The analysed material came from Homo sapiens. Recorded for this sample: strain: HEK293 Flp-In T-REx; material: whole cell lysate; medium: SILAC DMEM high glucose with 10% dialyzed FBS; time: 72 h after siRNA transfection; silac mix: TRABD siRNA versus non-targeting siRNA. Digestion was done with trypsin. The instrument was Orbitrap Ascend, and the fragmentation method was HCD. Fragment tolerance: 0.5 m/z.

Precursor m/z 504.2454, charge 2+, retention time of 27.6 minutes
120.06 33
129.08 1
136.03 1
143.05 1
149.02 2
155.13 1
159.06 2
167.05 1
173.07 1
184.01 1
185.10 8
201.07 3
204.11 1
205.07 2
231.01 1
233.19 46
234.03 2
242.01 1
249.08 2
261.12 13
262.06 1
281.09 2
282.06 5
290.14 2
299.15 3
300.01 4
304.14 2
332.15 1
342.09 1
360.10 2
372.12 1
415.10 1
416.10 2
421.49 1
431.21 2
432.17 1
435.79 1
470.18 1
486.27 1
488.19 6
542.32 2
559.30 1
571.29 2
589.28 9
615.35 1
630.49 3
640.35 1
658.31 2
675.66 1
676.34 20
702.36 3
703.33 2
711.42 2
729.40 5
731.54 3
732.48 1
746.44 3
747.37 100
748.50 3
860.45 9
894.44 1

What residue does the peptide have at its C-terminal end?
Arginine (R).

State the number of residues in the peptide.
Residues: 9.

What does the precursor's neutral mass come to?
1006.476 Da, calculated as (m/z − 1.00728) × 2.

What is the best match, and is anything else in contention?
FIASTGMDR[Label:13C(6)15N(4)] [almost certain]

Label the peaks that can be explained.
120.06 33 unknown
129.08 1 unknown
136.03 1 unknown
143.05 1 unknown
149.02 2 unknown
155.13 1 unknown
159.06 2 unknown
167.05 1 unknown
173.07 1 unknown
184.01 1 unknown
185.10 8 y1
201.07 3 unknown
204.11 1 unknown
205.07 2 unknown
231.01 1 unknown
233.19 46 a2
234.03 2 unknown
242.01 1 unknown
249.08 2 unknown
261.12 13 b2
262.06 1 unknown
281.09 2 unknown
282.06 5 unknown
290.14 2 unknown
299.15 3 unknown
300.01 4 unknown
304.14 2 unknown
332.15 1 unknown
342.09 1 unknown
360.10 2 unknown
372.12 1 unknown
415.10 1 unknown
416.10 2 unknown
421.49 1 unknown
431.21 2 unknown
432.17 1 unknown
435.79 1 unknown
470.18 1 unknown
486.27 1 unknown
488.19 6 y4
542.32 2 unknown
559.30 1 unknown
571.29 2 unknown
589.28 9 y5
615.35 1 unknown
630.49 3 unknown
640.35 1 unknown
658.31 2 unknown
675.66 1 unknown
676.34 20 y6
702.36 3 unknown
703.33 2 unknown
711.42 2 unknown
729.40 5 y7-H2O
731.54 3 unknown
732.48 1 unknown
746.44 3 unknown
747.37 100 y7
748.50 3 y7 M+1
860.45 9 y8
894.44 1 unknown